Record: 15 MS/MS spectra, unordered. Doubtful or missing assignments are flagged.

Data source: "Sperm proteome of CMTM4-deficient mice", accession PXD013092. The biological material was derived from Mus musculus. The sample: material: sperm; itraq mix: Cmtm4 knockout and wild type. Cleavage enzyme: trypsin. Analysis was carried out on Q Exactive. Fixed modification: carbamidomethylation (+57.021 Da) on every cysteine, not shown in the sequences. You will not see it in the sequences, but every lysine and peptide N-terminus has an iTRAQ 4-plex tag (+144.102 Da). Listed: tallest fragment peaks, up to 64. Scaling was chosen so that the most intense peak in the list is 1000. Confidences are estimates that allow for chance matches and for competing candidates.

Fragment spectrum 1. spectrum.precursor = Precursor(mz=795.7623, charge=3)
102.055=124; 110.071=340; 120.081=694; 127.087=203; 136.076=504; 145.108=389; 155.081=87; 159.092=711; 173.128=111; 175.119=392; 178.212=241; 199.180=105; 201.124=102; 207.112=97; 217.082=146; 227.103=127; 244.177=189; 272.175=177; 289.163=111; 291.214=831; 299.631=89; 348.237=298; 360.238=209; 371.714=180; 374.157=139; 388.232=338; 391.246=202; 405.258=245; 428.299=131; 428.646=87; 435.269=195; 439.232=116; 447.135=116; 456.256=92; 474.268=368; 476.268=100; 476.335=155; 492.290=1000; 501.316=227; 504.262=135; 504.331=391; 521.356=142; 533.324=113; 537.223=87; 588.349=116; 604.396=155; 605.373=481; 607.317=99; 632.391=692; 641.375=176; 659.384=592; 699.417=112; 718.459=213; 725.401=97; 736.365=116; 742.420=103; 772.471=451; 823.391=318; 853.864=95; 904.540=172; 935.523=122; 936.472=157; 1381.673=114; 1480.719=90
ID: GSVITGIYSEDDVWILSNK as its M+1 isotope, 99%
Backbone bonds with an ion: 13 of 18
Protein match: Thioredoxin domain-containing protein 16 (Txndc16, Q7TN22)
Species: Mus musculus
Peak annotations: y_1 (291.214), y_2 (405.258), y_3 (492.290), y_4 (605.373), y_5 (718.459), y_6 (904.540), b_2 (289.163), b_3 (388.232), b_4 (501.316), b_6 (659.384), b_7 (772.471), b_8 (935.523), b_12 (1381.673), b_13 (1480.719), y_4-NH3 (588.349), b_6-H2O (641.375), a_3 (360.238), internal-LS-CO (173.128), internal-LS (201.124), internal-SE (217.082), internal-SEDD (447.135), immonium E (102.055), immonium Y (136.076), immonium W (159.092), whole tag (145.108)

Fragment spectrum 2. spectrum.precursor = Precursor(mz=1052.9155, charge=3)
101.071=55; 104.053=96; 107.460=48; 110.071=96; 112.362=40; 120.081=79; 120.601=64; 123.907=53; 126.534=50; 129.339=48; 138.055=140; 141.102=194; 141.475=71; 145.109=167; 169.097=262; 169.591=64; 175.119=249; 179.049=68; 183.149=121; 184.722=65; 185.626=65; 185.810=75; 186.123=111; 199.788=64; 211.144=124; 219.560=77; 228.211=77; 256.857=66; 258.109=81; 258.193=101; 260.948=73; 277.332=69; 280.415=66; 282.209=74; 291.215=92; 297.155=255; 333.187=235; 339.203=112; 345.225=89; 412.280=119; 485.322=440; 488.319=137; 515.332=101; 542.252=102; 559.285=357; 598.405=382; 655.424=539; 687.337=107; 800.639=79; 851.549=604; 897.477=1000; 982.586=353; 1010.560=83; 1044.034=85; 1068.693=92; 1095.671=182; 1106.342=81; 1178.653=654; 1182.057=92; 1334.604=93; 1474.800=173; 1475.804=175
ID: IINLGPVMLISEEQPAQPALPIQPEGTR as its M+1 isotope, 98%
Backbone bonds with an ion: 15 of 27
Protein match: Type 2 phosphatidylinositol 4,5-bisphosphate 4-phosphatase (Pip4p2, Q9CZX7)
Species: Mus musculus
Peak annotations: y_1 (175.119), y_3 (333.187), y_5 (559.285), y_6 (687.337), y_8 (897.477), y_9 (1010.560), y_11 (1178.653), y_14 (1474.800), b_1 (258.193), b_3 (485.322), b_4 (598.405), b_5 (655.424), b_7 (851.549), b_8 (982.586), b_9 (1095.671), y_5-NH3 (542.252), internal-PA-CO (141.102), internal-PA (169.097), internal-LP-CO (183.149), internal-LP (211.144), internal-EQ (258.109), internal-QPA (297.155), internal-PIQ (339.203), immonium Q (101.071), immonium M (104.053), whole tag (145.109), y_14 M+1 (1475.804)

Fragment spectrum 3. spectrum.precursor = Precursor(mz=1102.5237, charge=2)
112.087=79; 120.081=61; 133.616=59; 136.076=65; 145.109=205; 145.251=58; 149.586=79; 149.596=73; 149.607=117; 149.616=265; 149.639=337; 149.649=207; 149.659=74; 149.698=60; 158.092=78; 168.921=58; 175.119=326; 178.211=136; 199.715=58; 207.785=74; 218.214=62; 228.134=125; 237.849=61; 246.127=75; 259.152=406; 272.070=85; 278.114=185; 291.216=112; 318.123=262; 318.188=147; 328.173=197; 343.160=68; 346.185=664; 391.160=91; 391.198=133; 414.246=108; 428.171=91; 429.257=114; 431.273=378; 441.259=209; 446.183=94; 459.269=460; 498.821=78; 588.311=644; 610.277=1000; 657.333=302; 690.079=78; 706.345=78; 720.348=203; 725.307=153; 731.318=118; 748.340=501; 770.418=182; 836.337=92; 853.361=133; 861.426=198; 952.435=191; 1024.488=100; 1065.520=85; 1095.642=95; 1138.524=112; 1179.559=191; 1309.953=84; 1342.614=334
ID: NSIECIYNLVQDFQCR as its M+1 isotope, 99%
Backbone bonds with an ion: 13 of 15
Protein match: Armadillo repeat-containing protein 3 (Armc3, A2AU72)
Species: Mus musculus
Peak annotations: y_1 (175.119), y_4 (610.277), y_5 (725.307), y_6 (853.361), y_7 (952.435), y_8 (1065.520), y_9 (1179.559), y_10 (1342.614), b_1 (259.152), b_2 (346.185), b_3 (459.269), b_4 (588.311), b_5 (748.340), b_6 (861.426), b_7 (1024.488), b_8 (1138.524), y_1-NH3 (158.092), y_2-NH3 (318.123), y_3-NH3 (446.183), y_6-NH3 (836.337), b_2-H2O (328.173), b_3-H2O (441.259), b_5-NH3 (731.318), a_2 (318.188), a_3 (431.273), a_5 (720.348), internal-NL (228.134), internal-YN (278.114), internal-VQD (343.160), internal-QDF (391.160), internal-IYN (391.198), immonium R-NH3 (112.087), immonium F (120.081), immonium Y (136.076), whole tag (145.109)

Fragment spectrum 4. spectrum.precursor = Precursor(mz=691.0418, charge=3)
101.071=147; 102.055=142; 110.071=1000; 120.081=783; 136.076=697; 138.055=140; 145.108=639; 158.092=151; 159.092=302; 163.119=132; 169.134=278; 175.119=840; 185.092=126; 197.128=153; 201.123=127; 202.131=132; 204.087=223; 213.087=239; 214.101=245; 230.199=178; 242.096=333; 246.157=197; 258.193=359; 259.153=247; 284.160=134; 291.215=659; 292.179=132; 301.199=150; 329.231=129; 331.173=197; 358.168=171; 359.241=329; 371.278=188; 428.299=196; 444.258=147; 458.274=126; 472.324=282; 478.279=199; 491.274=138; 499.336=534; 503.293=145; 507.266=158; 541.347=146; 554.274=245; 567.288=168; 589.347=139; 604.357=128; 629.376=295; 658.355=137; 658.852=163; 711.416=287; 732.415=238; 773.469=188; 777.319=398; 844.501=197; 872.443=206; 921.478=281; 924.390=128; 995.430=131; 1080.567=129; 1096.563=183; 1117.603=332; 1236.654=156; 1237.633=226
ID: QAFIQPEMHAALAPVFR as its M+1 isotope, 70% / VGLTNYAAAYCTGLLLAR, 5% / other, 25%
Different peptides fit this precursor.
Peak annotations (first sequence): y_1 (175.119), y_5 (589.347), y_7 (773.469), y_8 (844.501), b_3 (491.274), b_4 (604.357), b_5 (732.415), y_1-NH3 (158.092), immonium Q (101.071), immonium E (102.055), immonium H (110.071), immonium F (120.081), whole tag (145.108)

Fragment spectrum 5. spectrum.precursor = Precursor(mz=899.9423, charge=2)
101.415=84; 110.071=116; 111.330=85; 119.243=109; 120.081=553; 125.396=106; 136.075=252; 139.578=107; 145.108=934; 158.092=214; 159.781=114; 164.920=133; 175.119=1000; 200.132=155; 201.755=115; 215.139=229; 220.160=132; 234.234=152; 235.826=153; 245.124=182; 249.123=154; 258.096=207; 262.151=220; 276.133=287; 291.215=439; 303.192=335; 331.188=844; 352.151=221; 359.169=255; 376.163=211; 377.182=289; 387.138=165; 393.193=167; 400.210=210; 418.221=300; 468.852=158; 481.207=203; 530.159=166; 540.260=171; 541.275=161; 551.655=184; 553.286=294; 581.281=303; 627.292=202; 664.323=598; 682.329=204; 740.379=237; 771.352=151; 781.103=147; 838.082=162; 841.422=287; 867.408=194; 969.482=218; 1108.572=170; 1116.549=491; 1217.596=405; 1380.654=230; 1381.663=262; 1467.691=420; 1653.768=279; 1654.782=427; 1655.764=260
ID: WSYTFQTLSFMSR as its M+1 isotope, 99%
Backbone bonds with an ion: 12 of 12
Protein match: Deoxyguanosine kinase, mitochondrial (Dguok, Q9QX60)
Species: Mus musculus
Peak annotations: y_1 (175.119), y_2 (262.151), y_3 (393.193), y_4 (540.260), y_5 (627.292), y_6 (740.379), y_7 (841.422), y_8 (969.482), y_9 (1116.549), y_10 (1217.596), y_11 (1380.654), y_12 (1467.691), b_1 (331.188), b_2 (418.221), b_3 (581.281), b_4 (682.329), y_1-NH3 (158.092), y_2-NH3 (245.124), y_3-NH3 (376.163), b_2-H2O (400.210), b_4-H2O (664.323), a_1 (303.192), a_3 (553.286), internal-TL (215.139), internal-TF (249.123), internal-FQ (276.133), internal-SYT (352.151), internal-TFQ-H2O (359.169), internal-TFQ (377.182), immonium F (120.081), immonium Y (136.075), whole tag (145.108), y_11 M+1 (1381.663)

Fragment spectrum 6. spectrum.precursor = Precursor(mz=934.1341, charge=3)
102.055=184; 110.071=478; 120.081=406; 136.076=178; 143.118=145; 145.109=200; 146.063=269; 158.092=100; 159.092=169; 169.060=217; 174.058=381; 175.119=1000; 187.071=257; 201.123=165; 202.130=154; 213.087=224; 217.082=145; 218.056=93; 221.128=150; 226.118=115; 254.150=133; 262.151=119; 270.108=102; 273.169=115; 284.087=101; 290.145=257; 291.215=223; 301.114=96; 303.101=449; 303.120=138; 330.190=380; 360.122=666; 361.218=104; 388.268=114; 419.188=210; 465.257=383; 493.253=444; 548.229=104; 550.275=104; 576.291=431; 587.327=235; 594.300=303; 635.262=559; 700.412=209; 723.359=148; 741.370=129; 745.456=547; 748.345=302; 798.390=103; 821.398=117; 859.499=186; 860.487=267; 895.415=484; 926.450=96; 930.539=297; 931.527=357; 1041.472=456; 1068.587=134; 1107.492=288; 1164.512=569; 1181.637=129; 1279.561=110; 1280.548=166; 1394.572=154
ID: GAGYTFGQDISETFNHANGLTLVSR as its M+1 isotope, 95%
Backbone bonds with an ion: 16 of 24
Peak annotations: y_1 (175.119), y_2 (262.151), y_3 (361.218), y_7 (745.456), y_8 (859.499), y_9 (930.539), y_11 (1181.637), b_1 (202.130), b_2 (273.169), b_3 (330.190), b_4 (493.253), b_5 (594.300), b_6 (741.370), b_7 (798.390), b_8 (926.450), b_9 (1041.472), y_1-NH3 (158.092), b_5-H2O (576.291), b_6-H2O (723.359), a_4 (465.257), internal-GQD (301.114), immonium E (102.055), immonium H (110.071), immonium F (120.081), immonium Y (136.076), whole tag (145.109)

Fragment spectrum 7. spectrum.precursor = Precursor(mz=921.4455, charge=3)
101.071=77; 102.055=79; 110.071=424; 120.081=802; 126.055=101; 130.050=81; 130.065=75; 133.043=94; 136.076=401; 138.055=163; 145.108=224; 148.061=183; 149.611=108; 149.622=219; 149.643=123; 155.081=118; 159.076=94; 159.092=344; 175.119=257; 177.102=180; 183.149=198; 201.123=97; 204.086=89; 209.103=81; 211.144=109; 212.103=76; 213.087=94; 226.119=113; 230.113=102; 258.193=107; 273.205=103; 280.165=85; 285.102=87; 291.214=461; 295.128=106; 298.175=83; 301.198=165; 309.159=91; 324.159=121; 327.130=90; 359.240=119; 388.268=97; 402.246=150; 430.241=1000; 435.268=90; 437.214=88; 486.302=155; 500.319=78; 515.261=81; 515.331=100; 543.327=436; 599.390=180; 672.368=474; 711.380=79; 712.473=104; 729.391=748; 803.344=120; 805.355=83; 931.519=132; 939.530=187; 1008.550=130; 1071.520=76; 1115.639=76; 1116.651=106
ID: GVEIEGPLSAQTNWDIAHM(ox)ISGFE as its M+1 isotope, 60% / GVEIEGPLSAQTNW(ox)DIAHMISGFE as its M+1 isotope, 20% / other, 20%
The site of the modification is ambiguous.
Peak annotations (first sequence): y_1 (148.061), y_2 (295.128), b_2 (301.198), b_3 (430.241), b_4 (543.327), b_5 (672.368), b_6 (729.391), b_8 (939.530), y_1-H2O (130.050), b_6-H2O (711.380), b_9-H2O (1008.550), a_2 (273.205), a_3 (402.246), a_4 (515.331), internal-GP (155.081), internal-SA (159.076), internal-PL-CO (183.149), internal-LS (201.123), internal-AH (209.103), internal-PL (211.144), internal-QT-H2O (212.103), internal-QT (230.113), internal-PLS-H2O (280.165), internal-HM(ox) (285.102), internal-PLS (298.175), internal-DIAH (437.214), immonium Q (101.071), immonium E (102.055), immonium H (110.071), immonium F (120.081), immonium W (159.092), whole tag (145.108)

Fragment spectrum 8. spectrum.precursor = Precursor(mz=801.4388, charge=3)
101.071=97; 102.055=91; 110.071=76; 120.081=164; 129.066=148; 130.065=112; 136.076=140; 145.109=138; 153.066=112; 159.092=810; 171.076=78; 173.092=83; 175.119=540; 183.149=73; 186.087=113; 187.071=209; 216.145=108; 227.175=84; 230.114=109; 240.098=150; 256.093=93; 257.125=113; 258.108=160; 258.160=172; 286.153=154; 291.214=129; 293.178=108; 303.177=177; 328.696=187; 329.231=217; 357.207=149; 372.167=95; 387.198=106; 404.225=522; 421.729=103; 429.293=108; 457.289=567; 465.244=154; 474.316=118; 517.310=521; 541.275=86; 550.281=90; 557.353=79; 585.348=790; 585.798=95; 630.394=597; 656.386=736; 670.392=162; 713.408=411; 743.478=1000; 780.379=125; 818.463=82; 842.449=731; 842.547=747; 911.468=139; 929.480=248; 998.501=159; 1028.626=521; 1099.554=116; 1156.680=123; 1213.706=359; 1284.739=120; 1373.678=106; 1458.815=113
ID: ALQQAGESSTAGQWVLLLTQR as its M+1 isotope, 99%
Backbone bonds with an ion: 19 of 20
Protein match: Annexin A9 (Anxa9, Q9JHQ0)
Species: Mus musculus
Peak annotations: y_1 (175.119), y_2 (303.177), y_3 (404.225), y_4 (517.310), y_5 (630.394), y_6 (743.478), y_7 (842.547), y_8 (1028.626), y_9 (1156.680), y_10 (1213.706), y_11 (1284.739), b_1 (216.145), b_2 (329.231), b_3 (457.289), b_4 (585.348), b_5 (656.386), b_6 (713.408), b_7 (842.449), b_8 (929.480), b_13 (1373.678), y_2-NH3 (286.153), y_3-NH3 (387.198), b_8-H2O (911.468), b_9-H2O (998.501), b_10-H2O (1099.554), a_3 (429.293), a_4 (557.353), internal-AG (129.066), internal-TA (173.092), internal-GQ (186.087), internal-GE (187.071), internal-LL (227.175), internal-TQ (230.114), internal-AGE-H2O (240.098), internal-QQ (257.125), internal-AGE (258.108), internal-GQW (372.167), immonium Q (101.071), immonium E (102.055), immonium W (159.092), whole tag (145.109)

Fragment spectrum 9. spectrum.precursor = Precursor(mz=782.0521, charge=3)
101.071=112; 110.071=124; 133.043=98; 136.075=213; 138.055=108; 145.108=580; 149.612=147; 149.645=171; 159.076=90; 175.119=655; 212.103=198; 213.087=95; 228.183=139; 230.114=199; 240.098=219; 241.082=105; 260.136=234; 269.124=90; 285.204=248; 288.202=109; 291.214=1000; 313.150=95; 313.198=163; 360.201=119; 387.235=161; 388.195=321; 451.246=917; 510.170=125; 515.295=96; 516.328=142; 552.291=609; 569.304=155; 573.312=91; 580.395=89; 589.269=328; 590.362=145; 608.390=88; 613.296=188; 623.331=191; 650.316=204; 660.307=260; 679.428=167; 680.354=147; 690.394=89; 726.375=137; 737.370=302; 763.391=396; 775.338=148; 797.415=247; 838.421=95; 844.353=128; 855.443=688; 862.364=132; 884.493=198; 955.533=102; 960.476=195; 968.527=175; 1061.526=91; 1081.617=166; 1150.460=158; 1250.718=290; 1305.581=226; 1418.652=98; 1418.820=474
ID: NTNDAN(deam)SCQIIIPQNQVNR, 99%
Backbone bonds with an ion: 10 of 18
Peak annotations: y_1 (175.119), y_7 (855.443), y_8 (968.527), y_9 (1081.617), b_2 (360.201), b_4 (589.269), b_5 (660.307), b_6 (775.338), b_7 (862.364), b_9 (1150.460), y_7-NH3 (838.421), b_7-H2O (844.353), immonium Q (101.071), immonium C(cam) (133.043), whole tag (145.108)

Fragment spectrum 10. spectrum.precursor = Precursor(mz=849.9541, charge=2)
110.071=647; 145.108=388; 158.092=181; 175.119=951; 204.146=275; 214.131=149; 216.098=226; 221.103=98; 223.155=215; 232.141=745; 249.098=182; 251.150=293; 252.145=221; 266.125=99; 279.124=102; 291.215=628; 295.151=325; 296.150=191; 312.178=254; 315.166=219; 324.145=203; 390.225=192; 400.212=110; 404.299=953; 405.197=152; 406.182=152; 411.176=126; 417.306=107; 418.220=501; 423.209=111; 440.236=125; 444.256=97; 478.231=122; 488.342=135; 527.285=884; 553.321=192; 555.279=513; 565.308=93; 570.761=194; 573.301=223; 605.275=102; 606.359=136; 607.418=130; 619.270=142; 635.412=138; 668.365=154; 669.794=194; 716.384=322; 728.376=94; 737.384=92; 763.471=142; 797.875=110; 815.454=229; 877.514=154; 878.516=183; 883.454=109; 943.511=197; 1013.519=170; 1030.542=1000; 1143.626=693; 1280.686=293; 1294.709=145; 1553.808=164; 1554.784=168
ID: SWHLSQVYLQHR as its M+1 isotope, 99%
Backbone bonds with an ion: 11 of 11
Protein match: Alpha-N-acetylglucosaminidase (Naglu, O88325)
Species: Mus musculus
Peak annotations: y_1 (175.119), y_2 (312.178), y_3 (440.236), y_4 (553.321), y_5 (716.384), y_6 (815.454), y_7 (943.511), y_8 (1030.542), y_9 (1143.626), y_10 (1280.686), b_1 (232.141), b_2 (418.220), b_3 (555.279), b_4 (668.365), b_6 (883.454), b_8²⁺ (573.301), y_1-NH3 (158.092), y_2-NH3 (295.151), y_3-NH3 (423.209), y_8-NH3 (1013.519), b_2-H2O (400.212), b_5-H2O (737.384), a_1 (204.146), a_2 (390.225), a_3 (527.285), internal-SQ (216.098), internal-HL-CO (223.155), internal-HL (251.150), internal-QH (266.125), internal-WH-CO (296.150), internal-SQV (315.166), internal-WH (324.145), internal-SQVY (478.231), immonium H (110.071), whole tag (145.108)

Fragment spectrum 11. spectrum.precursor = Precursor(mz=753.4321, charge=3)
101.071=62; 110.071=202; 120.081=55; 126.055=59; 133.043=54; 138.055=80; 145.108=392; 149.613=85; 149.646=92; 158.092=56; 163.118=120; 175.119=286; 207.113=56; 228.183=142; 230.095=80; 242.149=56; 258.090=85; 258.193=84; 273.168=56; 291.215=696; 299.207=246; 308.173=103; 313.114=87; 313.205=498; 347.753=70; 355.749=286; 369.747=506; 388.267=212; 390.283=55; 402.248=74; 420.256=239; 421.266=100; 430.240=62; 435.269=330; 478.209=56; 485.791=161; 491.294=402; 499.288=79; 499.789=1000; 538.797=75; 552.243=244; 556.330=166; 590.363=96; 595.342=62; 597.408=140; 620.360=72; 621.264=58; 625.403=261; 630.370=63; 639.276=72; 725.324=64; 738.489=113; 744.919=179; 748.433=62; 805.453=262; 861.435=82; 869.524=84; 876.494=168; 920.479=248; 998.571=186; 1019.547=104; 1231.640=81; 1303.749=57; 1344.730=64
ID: KAHLMEIQVN(deam)GGTVAEK, 85% / other, 15%
Backbone bonds with an ion: 13 of 16
Protein match: Large ribosomal subunit protein uL3 (Rpl3, P27659)
Species: Mus musculus
Peak annotations: y_1 (291.215), y_2 (420.256), y_3 (491.294), y_4 (590.363), y_6 (748.433), y_7 (805.453), y_8 (920.479), y_9 (1019.547), b_3 (625.403), b_3²⁺ (313.205), b_4 (738.489), b_4²⁺ (369.747), b_5 (869.524), b_5²⁺ (435.269), b_6 (998.571), b_6²⁺ (499.789), b_7²⁺ (556.330), b_8²⁺ (620.360), y_2-H2O (402.248), a_3 (597.408), internal-IQ (242.149), immonium Q (101.071), immonium H (110.071), whole tag (145.108)

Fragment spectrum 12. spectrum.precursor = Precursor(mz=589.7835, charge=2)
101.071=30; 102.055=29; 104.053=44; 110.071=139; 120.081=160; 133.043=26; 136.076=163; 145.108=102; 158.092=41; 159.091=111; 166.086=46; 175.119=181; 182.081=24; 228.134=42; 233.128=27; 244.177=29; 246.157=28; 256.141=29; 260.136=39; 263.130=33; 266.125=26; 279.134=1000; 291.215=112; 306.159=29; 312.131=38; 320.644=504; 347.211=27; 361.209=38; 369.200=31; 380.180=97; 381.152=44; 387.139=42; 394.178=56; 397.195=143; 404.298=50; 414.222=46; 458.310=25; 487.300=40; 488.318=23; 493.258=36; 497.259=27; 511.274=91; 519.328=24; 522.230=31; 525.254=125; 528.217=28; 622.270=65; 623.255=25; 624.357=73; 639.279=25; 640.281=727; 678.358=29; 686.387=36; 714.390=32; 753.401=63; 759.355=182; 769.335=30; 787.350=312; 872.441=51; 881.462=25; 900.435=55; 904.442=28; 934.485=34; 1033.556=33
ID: DHQDFLPY, 99%
Backbone bonds with an ion: 7 of 7
Protein match: Epididymis-specific alpha-mannosidase (Man2b2, O54782)
Species: Mus musculus
Peak annotations: y_1 (182.081), y_2 (279.134), b_1 (260.136), b_2 (397.195), b_3 (525.254), b_4 (640.281), b_4²⁺ (320.644), b_5 (787.350), b_5²⁺ (394.178), b_6 (900.435), b_4-H2O (622.270), b_4-NH3 (623.255), b_4-NH3²⁺ (312.131), b_5-H2O (769.335), a_2 (369.200), a_3 (497.259), a_5 (759.355), a_6 (872.441), internal-HQ (266.125), internal-HQD (381.152), internal-HQDF (528.217), immonium Q (101.071), immonium H (110.071), immonium F (120.081), immonium Y (136.076), whole tag (145.108)

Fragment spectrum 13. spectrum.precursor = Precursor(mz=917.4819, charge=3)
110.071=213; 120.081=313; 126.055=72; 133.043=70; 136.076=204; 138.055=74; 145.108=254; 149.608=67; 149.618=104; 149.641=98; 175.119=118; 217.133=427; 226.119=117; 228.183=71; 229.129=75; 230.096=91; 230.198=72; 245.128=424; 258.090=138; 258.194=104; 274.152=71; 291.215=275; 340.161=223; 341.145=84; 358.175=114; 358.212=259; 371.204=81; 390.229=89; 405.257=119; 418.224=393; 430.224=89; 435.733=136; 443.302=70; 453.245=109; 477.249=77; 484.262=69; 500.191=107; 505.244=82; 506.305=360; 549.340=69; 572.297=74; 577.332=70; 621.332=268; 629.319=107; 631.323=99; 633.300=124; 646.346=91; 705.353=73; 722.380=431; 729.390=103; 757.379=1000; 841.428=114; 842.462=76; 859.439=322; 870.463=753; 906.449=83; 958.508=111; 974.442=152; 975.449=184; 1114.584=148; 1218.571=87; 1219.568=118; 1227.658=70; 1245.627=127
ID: LCPGGQLPFLLYGTEVHTDTNK as its M+2 isotope, 99%
Backbone bonds with an ion: 16 of 21
Protein match: Chloride intracellular channel protein 1 (Clic1, Q9Z1Q5)
Species: Mus musculus
Peak annotations: y_1 (291.215), y_2 (405.257), y_3 (506.305), y_4 (621.332), y_5 (722.380), y_6 (859.439), y_6²⁺ (430.224), y_7 (958.508), y_10 (1245.627), b_1 (258.194), b_2 (418.224), b_4 (572.297), b_5 (629.319), b_6 (757.379), b_7 (870.463), b_9 (1114.584), b_10 (1227.658), y_5-NH3 (705.353), y_6-H2O (841.428), a_1 (230.198), a_2 (390.229), a_7 (842.462), internal-PF-CO (217.133), internal-CP-CO (230.096), internal-PF (245.128), internal-CP (258.090), internal-PGGQ (340.161), internal-LPF (358.212), internal-PGGQL (453.245), immonium H (110.071), immonium F (120.081), immonium C(cam) (133.043), immonium Y (136.076), whole tag (145.108)

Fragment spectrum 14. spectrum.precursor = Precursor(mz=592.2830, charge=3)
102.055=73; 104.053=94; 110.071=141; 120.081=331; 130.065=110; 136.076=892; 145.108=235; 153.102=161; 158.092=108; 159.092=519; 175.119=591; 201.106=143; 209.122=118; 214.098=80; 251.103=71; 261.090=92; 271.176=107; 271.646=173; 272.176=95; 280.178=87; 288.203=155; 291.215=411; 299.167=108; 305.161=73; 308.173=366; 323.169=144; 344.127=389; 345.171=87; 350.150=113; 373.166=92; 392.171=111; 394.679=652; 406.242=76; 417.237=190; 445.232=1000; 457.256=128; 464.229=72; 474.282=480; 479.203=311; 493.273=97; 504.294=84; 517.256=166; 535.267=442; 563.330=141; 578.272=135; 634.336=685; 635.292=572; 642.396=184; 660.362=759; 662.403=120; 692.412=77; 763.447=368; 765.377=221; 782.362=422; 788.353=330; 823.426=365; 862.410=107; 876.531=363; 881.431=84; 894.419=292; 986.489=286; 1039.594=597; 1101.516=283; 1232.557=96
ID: YHPMDYYWWLR as its M+1 isotope, 99%
Backbone bonds with an ion: 10 of 10
Protein match: D-beta-hydroxybutyrate dehydrogenase, mitochondrial (Bdh1, Q80XN0)
Species: Mus musculus
Peak annotations: y_1 (175.119), y_2 (288.203), y_3 (474.282), y_4 (660.362), y_5 (823.426), y_6 (986.489), y_7 (1101.516), y_8 (1232.557), b_1 (308.173), b_2 (445.232), b_3²⁺ (271.646), b_5 (788.353), b_5²⁺ (394.679), y_1-NH3 (158.092), y_2-NH3 (271.176), y_3-NH3 (457.256), a_1 (280.178), a_2 (417.237), internal-PMD (344.127), internal-WW-CO (345.171), internal-YW (350.150), internal-WW (373.166), immonium M (104.053), immonium H (110.071), immonium Y (136.076), immonium W (159.092), whole tag (145.108)

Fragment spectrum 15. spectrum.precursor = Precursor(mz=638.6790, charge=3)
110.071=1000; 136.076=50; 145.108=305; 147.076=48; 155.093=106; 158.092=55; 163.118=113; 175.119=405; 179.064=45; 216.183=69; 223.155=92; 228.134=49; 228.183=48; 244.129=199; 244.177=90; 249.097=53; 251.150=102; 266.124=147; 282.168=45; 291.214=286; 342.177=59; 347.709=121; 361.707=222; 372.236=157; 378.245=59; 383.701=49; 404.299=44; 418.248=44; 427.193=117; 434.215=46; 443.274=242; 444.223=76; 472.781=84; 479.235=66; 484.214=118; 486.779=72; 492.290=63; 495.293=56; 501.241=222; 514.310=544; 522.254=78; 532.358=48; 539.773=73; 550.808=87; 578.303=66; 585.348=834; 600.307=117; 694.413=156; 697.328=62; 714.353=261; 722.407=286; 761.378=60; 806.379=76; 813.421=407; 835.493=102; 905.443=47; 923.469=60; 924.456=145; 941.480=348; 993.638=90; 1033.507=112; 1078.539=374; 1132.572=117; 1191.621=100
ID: VQAAAHIHQVNVGPGDR as its M+1 isotope, 99%
Backbone bonds with an ion: 14 of 16
Protein match: Stabilizer of axonemal microtubules 5 (Saxo5, G3XA23)
Species: Mus musculus
Peak annotations: y_1 (175.119), y_4 (444.223), y_5 (501.241), y_6 (600.307), y_7 (714.353), y_8 (813.421), y_9 (941.480), y_10 (1078.539), y_10²⁺ (539.773), y_11 (1191.621), b_1 (244.177), b_2 (372.236), b_3 (443.274), b_4 (514.310), b_5 (585.348), b_6 (722.407), b_6²⁺ (361.707), b_7 (835.493), b_7²⁺ (418.248), b_8²⁺ (486.779), b_9²⁺ (550.808), y_1-NH3 (158.092), y_4-NH3 (427.193), y_5-NH3 (484.214), y_7-NH3 (697.328), y_9-H2O (923.469), y_9-NH3 (924.456), a_1 (216.183), a_6 (694.413), internal-HI-CO (223.155), internal-QV (228.134), internal-HI (251.150), internal-HQ (266.124), internal-QVN (342.177), internal-HQVN (479.235), immonium H (110.071), whole tag (145.108)